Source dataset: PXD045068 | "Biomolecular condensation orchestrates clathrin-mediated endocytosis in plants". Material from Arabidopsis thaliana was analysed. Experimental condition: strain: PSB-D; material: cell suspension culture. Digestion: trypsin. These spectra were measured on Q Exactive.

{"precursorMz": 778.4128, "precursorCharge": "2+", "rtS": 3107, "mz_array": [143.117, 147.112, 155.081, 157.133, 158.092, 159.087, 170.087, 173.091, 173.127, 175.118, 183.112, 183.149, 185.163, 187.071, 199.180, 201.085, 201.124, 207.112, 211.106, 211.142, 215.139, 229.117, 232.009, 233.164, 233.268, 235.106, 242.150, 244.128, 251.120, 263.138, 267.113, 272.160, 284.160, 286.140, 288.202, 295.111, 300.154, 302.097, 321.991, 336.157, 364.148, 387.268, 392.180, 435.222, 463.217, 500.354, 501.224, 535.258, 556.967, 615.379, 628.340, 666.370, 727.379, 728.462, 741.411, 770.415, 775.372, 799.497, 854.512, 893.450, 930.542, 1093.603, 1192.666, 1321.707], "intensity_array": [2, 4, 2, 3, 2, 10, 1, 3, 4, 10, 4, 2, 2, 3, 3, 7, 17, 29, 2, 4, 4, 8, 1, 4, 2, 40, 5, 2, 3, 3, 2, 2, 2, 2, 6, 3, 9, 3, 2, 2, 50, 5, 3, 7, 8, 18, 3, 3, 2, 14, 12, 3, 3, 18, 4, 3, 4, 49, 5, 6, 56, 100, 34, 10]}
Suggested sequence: YAEVYMALDIVLR
Conf.: 99%
Molecular formula: C72H114N16O20S | Calculated mass: 1554.8116 Da | Bonds covered: 11 of 12 | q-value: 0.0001 | Measured neutral mass: 1554.811 Da | Order taken from the database: Y1-A2
Interpreted peaks:
y1-NH3: 158.092
int AE-CO: 173.091
y1: 175.118
int AE: 201.085
int EV-CO: 201.124
a2: 207.112
int EV-H2O: 211.106
int EV: 229.117
b2: 235.106
int VY: 263.138
int YM-CO: 267.113
y2: 288.202
int YM: 295.111
int AEV: 300.154
a3: 336.157
b3: 364.148
y3: 387.268
int EVY: 392.180
a4: 435.222
b4: 463.217
y4: 500.354
y5: 615.379
y6: 728.462
y7: 799.497
y8: 930.542
y9: 1093.603
y10: 1192.666
y11: 1321.707